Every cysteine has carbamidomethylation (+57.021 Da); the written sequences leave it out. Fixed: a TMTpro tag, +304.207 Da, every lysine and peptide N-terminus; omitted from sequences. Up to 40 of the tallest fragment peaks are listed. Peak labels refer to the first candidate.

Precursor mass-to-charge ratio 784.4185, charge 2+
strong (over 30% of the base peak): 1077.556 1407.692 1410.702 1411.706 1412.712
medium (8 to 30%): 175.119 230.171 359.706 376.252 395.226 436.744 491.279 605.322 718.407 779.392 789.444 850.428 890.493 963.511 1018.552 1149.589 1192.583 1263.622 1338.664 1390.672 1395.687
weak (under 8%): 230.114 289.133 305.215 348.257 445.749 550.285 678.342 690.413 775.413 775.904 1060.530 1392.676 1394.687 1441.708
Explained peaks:
175.119 y1
550.285 y4
678.342 y5
779.392 y6
850.428 y7
963.511 y8
1077.556 y9
1192.583 y10
376.252 b1
491.279 b2
605.322 b3
718.407 b4
789.444 b5
890.493 b6
1018.552 b7
1149.589 b8
289.133 y2-NH3
1060.530 y9-NH3
348.257 a1
690.413 a4
775.413 precursor-H2O++
775.904 precursor-NH3++
230.114 internal-TQ
305.215 cleaved tag
Ranking: {"ADNLATQMLMR": "99%"}
PTMs: only the fixed ones
Formula: C59[13C]7H115N17[15N]2O20S2
Calculated monoisotopic mass: 1566.8183 Da
Bond coverage: 9 of 10
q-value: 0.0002
Protein match: Sarcalumenin (Srl, Q7TQ48)
Protein positions: 256-266
Protein's organism: Mus musculus
Observed mass: 1566.822 Da

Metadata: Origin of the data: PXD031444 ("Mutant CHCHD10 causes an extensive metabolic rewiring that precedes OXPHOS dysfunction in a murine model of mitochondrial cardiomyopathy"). The sample under study is from Mus musculus. Conditions of this sample: material: heart. The digest was prepared with trypsin. Peptides were fragmented with HCD and the spectra were recorded on Orbitrap Fusion Lumos.